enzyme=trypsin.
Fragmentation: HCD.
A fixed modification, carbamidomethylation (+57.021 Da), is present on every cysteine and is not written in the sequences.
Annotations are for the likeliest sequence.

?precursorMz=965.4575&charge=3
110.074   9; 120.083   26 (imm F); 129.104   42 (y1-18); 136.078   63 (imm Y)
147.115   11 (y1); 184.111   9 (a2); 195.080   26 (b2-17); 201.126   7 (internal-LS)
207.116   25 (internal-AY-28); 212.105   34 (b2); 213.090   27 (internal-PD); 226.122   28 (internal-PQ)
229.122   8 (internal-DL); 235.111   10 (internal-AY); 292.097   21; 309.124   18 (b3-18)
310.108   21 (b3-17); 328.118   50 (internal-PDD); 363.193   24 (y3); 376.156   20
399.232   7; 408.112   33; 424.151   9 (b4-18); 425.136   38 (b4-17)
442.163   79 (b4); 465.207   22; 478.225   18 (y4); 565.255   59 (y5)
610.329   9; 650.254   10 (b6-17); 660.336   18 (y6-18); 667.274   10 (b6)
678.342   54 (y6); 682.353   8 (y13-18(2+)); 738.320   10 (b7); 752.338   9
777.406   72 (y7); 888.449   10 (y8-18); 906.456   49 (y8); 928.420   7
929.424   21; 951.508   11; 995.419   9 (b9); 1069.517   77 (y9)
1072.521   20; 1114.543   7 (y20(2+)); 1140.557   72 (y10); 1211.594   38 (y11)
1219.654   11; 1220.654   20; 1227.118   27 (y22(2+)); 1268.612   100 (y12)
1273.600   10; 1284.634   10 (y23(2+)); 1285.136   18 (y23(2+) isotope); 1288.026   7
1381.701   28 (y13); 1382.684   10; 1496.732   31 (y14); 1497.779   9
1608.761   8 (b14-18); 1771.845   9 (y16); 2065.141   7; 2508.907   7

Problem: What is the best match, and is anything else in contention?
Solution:
- NPDDPQAQEKFQDLGAAYEVLSDSEK [high, 99%]